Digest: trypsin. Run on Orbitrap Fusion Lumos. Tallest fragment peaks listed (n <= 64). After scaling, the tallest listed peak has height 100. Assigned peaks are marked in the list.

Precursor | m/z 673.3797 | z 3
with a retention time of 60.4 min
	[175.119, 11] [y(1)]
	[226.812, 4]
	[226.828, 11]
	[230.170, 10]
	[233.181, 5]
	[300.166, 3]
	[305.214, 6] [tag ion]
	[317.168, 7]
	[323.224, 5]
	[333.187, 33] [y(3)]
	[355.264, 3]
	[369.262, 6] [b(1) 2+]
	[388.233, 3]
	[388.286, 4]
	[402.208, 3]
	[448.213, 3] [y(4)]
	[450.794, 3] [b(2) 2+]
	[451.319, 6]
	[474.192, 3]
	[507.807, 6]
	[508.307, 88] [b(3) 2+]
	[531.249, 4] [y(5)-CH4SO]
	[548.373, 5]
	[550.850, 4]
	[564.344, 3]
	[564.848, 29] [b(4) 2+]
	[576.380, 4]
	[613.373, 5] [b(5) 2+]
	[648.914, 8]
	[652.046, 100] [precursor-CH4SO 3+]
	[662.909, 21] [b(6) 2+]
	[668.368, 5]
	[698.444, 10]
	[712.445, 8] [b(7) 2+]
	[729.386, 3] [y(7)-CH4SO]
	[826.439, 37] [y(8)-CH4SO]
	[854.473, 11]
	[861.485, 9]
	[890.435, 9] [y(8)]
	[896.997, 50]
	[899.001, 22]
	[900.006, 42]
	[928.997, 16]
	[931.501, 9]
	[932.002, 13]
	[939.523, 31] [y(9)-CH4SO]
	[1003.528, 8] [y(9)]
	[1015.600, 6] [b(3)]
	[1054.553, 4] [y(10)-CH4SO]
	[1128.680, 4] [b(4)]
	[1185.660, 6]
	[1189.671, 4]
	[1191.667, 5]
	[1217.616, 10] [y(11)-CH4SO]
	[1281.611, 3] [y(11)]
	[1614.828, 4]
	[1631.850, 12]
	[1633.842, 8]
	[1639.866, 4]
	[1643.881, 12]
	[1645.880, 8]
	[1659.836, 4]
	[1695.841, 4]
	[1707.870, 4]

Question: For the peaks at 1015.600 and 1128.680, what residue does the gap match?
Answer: That is a gap of 113.080, so it matches leucine or isoleucine (L/I) (residue mass 113.084).

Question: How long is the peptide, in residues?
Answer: 12 residues long.

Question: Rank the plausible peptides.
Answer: {"[+304.2071]-K[+304.2071]YDIPVVM[+15.9949]DSAR": 0.99}